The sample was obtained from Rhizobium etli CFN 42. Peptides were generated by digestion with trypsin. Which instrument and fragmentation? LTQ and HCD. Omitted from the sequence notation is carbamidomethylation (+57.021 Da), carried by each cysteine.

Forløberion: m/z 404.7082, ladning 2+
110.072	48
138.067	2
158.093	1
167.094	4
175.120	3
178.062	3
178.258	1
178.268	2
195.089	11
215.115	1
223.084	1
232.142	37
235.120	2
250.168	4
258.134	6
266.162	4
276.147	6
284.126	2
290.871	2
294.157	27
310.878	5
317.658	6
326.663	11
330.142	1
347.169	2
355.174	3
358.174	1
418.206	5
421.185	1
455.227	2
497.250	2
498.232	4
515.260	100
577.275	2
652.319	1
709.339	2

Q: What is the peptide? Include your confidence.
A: VGHPADGR
Assignment confidence: high, 99%

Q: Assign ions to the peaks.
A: 110.072 imm H, 158.093 y1-17, 167.094 int. GH-28, 175.120 y1, 195.089 int. GH, 215.115 y2-17, 232.142 y2, 235.120 int. HP, 258.134 y5^2, 266.162 a3, 276.147 b3-18, 284.126 int. PAD, 294.157 b3, 317.658 y6-18^2, 326.663 y6^2, 330.142 y3-17, 347.169 y3, 355.174 y7^2, 418.206 y4, 421.185 int. HPAD, 497.250 y5-18, 498.232 y5-17, 515.260 y5, 577.275 b6, 652.319 y6, 709.339 y7